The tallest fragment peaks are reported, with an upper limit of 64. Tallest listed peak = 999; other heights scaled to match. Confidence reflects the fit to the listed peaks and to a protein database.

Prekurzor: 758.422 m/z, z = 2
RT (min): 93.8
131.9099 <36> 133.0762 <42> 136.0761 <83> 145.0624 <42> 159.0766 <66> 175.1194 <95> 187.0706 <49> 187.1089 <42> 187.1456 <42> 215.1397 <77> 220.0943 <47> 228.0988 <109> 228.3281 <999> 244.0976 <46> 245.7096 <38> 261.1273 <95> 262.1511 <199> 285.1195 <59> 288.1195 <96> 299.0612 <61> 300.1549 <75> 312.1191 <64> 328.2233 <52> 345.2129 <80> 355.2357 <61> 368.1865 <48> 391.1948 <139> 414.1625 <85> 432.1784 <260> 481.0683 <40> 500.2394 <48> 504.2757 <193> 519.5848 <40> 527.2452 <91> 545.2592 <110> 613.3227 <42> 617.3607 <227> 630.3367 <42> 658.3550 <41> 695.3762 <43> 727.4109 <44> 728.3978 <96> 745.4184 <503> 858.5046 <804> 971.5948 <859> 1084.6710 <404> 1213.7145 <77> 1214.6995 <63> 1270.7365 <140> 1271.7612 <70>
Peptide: GSTGELLLQLLESR (prob. 99%)
Mods: none; Intensity explained: 68%; Bonds covered: 12 of 13; Order taken from the database: G1-S2
Assigned peaks:
b2	145.0624
internal TG	159.0766
y1	175.1194
internal GE	187.0706
b3-H2O	228.0988
y2	262.1511
b4-H2O	285.1195
internal TGE	288.1195
internal GEL	300.1549
internal LLQ	355.2357
y3	391.1948
b5-H2O	414.1625
b5	432.1784
y4	504.2757
b6-H2O	527.2452
b6	545.2592
y5	617.3607
y6-H2O	727.4109
y6-NH3	728.3978
y6	745.4184
y7	858.5046
y8	971.5948
y9	1084.6710
y10	1213.7145
y11	1270.7365

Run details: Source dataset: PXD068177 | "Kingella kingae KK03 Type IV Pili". The biological material was derived from Kingella kingae PYKK081. Sample details: strain: KK03; genotype: wild type; material: purified type IV pili; medium: chocolate agar. Proteins were digested with trypsin. Data were collected on Orbitrap Exploris 480.